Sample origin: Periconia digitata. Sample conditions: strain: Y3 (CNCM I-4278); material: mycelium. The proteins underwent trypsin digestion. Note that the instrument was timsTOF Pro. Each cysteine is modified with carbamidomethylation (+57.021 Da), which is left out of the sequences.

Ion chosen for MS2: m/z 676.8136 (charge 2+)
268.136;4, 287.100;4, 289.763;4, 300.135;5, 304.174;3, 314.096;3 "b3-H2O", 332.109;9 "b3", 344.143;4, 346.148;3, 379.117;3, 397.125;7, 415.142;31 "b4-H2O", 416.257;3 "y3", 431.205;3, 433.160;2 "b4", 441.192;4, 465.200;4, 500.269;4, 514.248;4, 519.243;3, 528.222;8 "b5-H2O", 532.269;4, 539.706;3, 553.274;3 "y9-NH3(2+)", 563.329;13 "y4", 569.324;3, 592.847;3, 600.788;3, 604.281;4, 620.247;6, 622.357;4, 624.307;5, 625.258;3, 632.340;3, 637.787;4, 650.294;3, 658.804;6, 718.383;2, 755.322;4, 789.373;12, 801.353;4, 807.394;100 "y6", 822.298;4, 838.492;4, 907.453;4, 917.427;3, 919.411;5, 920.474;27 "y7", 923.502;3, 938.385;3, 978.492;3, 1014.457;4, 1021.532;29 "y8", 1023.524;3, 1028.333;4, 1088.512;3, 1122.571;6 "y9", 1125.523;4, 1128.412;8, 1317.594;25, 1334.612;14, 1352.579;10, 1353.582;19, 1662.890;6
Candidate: DDTTLEDFLQR
Reliability: 0.99
Calculated mass: 1351.6256 Da; Share of listed intensity explained: 47%; Backbone bonds with an ion: 6 of 10; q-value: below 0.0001; Organism: Periconia digitata; Stretches of unproven order: E6-D7, L9-R11